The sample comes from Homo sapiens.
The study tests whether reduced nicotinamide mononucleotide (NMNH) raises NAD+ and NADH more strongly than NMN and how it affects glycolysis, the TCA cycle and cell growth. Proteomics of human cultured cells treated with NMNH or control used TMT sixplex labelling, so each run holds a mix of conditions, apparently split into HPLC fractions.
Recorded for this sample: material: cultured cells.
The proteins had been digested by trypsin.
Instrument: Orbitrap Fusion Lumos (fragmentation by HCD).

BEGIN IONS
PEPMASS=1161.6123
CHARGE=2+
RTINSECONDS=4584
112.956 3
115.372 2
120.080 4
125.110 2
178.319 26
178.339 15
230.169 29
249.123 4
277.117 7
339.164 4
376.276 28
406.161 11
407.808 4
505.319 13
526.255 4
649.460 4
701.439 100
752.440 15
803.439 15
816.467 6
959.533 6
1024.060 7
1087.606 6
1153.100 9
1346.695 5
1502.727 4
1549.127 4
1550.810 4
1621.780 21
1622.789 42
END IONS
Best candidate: FEELNADLFRGTLDPVEK(+229.16) (0.90)
Modifications: a TMT 6/10/11-plex tag on K18
Calculated monoisotopic mass: 2321.2106 Da
Precursor error: -0.2 ppm
Share of listed intensity explained: 63%
Bonds covered: 8 of 17
From protein: Heat shock cognate 71 kDa protein (HSPA8, P11142)
Protein's organism: Homo sapiens
Measured neutral mass: 2321.210 Da
Stretches of unproven order: F1-E2, L4-D7, L8-R10, G11-L13, P15-V16
Explained peaks: y4 (701.439); cleaved tag (230.169); y1 (376.276); b14 (1621.780); y11(2+) (752.440); y2 (505.319); b3 (406.161); p-NH3(2+) (1153.100); b2 (277.117); y5 (816.467); y8 (1087.606); immonium F (120.080); a2 (249.123)